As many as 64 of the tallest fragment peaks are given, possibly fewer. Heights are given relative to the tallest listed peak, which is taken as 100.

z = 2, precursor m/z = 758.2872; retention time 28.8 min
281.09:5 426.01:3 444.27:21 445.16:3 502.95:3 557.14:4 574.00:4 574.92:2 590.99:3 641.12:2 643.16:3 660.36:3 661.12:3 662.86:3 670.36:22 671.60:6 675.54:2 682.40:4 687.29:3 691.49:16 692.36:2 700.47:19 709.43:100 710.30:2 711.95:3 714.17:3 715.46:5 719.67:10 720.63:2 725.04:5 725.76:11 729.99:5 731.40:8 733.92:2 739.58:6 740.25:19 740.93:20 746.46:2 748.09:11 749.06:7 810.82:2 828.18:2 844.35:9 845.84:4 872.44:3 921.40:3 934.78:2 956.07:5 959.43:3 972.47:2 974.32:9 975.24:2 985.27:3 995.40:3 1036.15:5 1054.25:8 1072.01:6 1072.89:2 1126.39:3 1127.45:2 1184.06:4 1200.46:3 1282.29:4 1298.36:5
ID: GC[Carbamidomethyl]GDS[Phospho]DSSPEPLSK
Chance of being right: 95%
Monoisotopic mass: 1514.5596 Da | Explained intensity: 59% | Bond coverage: 7 of 13 | Neutral mass: 1514.560 Da | Order not fixed by the main ion series: G1-C2, G3-D4, P9-E10, P11-L12, S13-K14
Marked peaks:
281.09 5 n/a
426.01 3 n/a
444.27 21 y4
445.16 3 y4 M+1
502.95 3 n/a
557.14 4 b5
574.00 4 b6-H3PO4
574.92 2 b6-H3PO4 M+1
590.99 3 n/a
641.12 2 n/a
643.16 3 n/a
660.36 3 n/a
661.12 3 b7-H3PO4
662.86 3 n/a
670.36 22 y6
671.60 6 n/a
675.54 2 n/a
682.40 4 n/a
687.29 3 n/a
691.49 16 n/a
692.36 2 n/a
700.47 19 n/a
709.43 100 p-H3PO4²⁺
710.30 2 n/a
711.95 3 n/a
714.17 3 n/a
715.46 5 n/a
719.67 10 n/a
720.63 2 n/a
725.04 5 n/a
725.76 11 n/a
729.99 5 n/a
731.40 8 n/a
733.92 2 n/a
739.58 6 n/a
740.25 19 y7-NH3
740.93 20 b7-H2O
746.46 2 n/a
748.09 11 b8-H3PO4
749.06 7 b8-H3PO4 M+1
810.82 2 n/a
828.18 2 b8-H2O
844.35 9 y8
845.84 4 n/a
872.44 3 n/a
921.40 3 n/a
934.78 2 n/a
956.07 5 n/a
959.43 3 y9
972.47 2 n/a
974.32 9 b10-H3PO4
975.24 2 b10-H3PO4 M+1
985.27 3 n/a
995.40 3 n/a
1036.15 5 n/a
1054.25 8 b10-H2O
1072.01 6 n/a
1072.89 2 n/a
1126.39 3 y10
1127.45 2 y10 M+1
1184.06 4 n/a
1200.46 3 y12-H3PO4
1282.29 4 b12
1298.36 5 y12

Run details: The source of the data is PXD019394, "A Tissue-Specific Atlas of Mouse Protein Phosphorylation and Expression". The material is from Mus musculus. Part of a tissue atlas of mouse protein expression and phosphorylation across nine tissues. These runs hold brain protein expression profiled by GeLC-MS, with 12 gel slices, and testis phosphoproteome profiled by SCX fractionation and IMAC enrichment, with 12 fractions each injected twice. Experimental condition: run type: fraction series; material: testis; extract: phosphopeptides, SCX-IMAC enrichment; fraction: 4. Protease: trypsin. Measured on LTQ Orbitrap (CID). Fragment masses are of low resolution, good to about 0.5 m/z.